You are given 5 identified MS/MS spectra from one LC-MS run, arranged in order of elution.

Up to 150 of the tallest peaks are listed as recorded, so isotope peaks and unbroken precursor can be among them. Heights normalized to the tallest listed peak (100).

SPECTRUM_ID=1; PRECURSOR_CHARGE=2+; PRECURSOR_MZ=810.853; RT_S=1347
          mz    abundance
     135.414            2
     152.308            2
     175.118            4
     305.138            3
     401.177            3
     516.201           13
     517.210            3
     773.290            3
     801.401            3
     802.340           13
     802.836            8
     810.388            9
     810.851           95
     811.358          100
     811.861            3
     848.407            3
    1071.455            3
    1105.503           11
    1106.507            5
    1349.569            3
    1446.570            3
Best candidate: RDEDAGEGIQC[Carbamidomethyl]SQR
Reliability: highly likely
Interpreted peaks:
175.118 → y1
848.407 → y7
1105.503 → y10
1349.569 → y12
401.177 → b3
516.201 → b4
1071.455 → b10
1446.570 → b13
802.340 → parent-NH3(2+)
810.851 → parent(2+)
517.210 → b4 iso1
802.836 → parent-NH3(2+) iso1
811.358 → parent(2+) iso1
811.861 → parent(2+) iso2
1106.507 → y10 iso1

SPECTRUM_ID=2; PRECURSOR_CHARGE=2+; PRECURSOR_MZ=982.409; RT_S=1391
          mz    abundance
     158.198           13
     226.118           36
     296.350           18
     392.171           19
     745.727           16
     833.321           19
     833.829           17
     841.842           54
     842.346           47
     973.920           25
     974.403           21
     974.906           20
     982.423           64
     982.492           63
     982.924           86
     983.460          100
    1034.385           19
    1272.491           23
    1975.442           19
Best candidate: [Gln->pyro-Glu]-QAVPQANHTESC[Carbamidomethyl]HEC[Carbamidomethyl]GR
Reliability: highly likely
Interpreted peaks:
392.171 → y3
1034.385 → y8
1272.491 → y10
841.842 → y14(2+)
833.321 → y14-NH3(2+)
226.118 → int PQ
833.829 → y14-NH3(2+) iso1
842.346 → y14(2+) iso1

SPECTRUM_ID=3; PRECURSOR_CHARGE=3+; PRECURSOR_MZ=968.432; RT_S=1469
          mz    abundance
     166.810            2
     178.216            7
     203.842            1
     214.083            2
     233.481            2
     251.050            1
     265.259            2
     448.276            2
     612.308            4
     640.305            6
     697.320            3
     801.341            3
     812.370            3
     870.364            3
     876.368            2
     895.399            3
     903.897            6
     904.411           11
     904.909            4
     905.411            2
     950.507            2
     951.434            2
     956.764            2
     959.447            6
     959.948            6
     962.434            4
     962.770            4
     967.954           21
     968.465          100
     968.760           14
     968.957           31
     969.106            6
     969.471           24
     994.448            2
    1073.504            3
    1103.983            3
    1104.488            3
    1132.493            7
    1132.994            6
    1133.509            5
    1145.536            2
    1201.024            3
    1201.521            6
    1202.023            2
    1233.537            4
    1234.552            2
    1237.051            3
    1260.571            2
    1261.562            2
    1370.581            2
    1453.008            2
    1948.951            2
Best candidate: GSSLSAHGPEAHATETHC[Carbamidomethyl]HETEESTIK
Reliability: highly likely
Interpreted peaks:
448.276 → y4
1073.504 → y9
1233.537 → y10
1370.581 → y11
1103.983 → y19(2+)
1132.493 → y20(2+)
1201.024 → y21(2+)
640.305 → b7
697.320 → b8
994.448 → b11
214.083 → b3-H2O
612.308 → a7
962.434 → parent-H2O(3+)
962.770 → parent-H2O(3+) iso1
1104.488 → y19(2+) iso1
1132.994 → y20(2+) iso1
1201.521 → y21(2+) iso1
1202.023 → y21(2+) iso2

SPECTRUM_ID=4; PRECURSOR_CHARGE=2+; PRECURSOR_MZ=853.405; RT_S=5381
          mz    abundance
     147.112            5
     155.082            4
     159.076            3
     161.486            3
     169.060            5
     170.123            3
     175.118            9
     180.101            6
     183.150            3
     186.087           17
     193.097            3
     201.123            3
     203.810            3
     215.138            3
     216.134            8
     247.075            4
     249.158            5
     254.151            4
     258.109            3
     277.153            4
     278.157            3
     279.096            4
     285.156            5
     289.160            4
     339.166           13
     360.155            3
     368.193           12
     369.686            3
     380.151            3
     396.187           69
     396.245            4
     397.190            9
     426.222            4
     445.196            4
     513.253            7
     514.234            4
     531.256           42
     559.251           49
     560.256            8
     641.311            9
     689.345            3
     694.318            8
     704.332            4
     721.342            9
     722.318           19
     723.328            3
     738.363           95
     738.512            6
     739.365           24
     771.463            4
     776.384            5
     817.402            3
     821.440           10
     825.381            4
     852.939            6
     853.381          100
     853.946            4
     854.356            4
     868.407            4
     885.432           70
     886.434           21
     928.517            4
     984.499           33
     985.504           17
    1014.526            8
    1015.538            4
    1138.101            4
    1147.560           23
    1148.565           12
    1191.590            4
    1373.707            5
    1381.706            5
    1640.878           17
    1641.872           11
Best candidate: [Gln->pyro-Glu]-QLGGGYYVFPGASHNR
Reliability: almost certain
Interpreted peaks:
175.118 → y1
289.160 → y2
426.222 → y3
513.253 → y4
641.311 → y6
738.363 → y7
885.432 → y8
984.499 → y9
1147.560 → y10
339.166 → b4
396.187 → b5
559.251 → b6
722.318 → b7
721.342 → y7-NH3
868.407 → y8-NH3
704.332 → y13-NH3(2+)
254.151 → a3
368.193 → a5
531.256 → a6
694.318 → a7
155.082 → int PG
159.076 → int AS
285.156 → int LGGG
397.190 → b5 iso1
560.256 → b6 iso1
723.328 → b7 iso1
739.365 → y7 iso1
886.434 → y8 iso1
985.504 → y9 iso1
1148.565 → y10 iso1

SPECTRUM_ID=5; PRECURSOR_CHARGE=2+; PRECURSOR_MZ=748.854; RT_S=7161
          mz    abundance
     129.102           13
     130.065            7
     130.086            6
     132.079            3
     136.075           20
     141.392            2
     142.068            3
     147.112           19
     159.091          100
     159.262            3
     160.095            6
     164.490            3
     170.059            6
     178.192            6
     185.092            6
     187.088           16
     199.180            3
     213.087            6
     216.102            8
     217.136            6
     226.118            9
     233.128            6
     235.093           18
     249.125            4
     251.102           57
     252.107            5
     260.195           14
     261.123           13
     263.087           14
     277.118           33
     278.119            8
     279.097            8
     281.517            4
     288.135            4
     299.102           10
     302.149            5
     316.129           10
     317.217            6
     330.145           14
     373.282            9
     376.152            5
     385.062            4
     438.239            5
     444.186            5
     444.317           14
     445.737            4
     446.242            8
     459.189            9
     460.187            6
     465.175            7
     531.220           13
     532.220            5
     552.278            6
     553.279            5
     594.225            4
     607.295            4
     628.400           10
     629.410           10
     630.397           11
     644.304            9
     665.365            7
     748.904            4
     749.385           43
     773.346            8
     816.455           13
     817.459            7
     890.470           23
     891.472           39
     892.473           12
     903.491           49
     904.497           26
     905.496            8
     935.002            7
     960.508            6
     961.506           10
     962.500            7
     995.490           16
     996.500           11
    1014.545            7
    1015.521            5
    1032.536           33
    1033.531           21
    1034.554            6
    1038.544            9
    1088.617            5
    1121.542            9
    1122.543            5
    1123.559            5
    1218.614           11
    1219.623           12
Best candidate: DYWESGEWAIIK
Reliability: almost certain
Interpreted peaks:
147.112 → y1
260.195 → y2
373.282 → y3
444.317 → y4
630.397 → y5
816.455 → y7
903.491 → y8
1032.536 → y9
1218.614 → y10
279.097 → b2
465.175 → b3
594.225 → b4
129.102 → y1-H2O
130.086 → y1-NH3
251.102 → a2
288.135 → int WE-CO
316.129 → int WE
444.186 → int GEWA
136.075 → immonium Y
159.091 → immonium W
160.095 → immonium W iso1
252.107 → a2 iso1
817.459 → y7 iso1
904.497 → y8 iso1
905.496 → y8 iso2
1033.531 → y9 iso1
1219.623 → y10 iso1

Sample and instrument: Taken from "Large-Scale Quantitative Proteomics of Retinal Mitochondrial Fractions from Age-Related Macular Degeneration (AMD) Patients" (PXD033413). The material is from Homo sapiens. Sample details: material: retinal pigment epithelium, organelle-enriched fraction; clinical group: no AMD (Minnesota Grading System stage 1). The protease here was trypsin. MS/MS acquired on Orbitrap Fusion Lumos.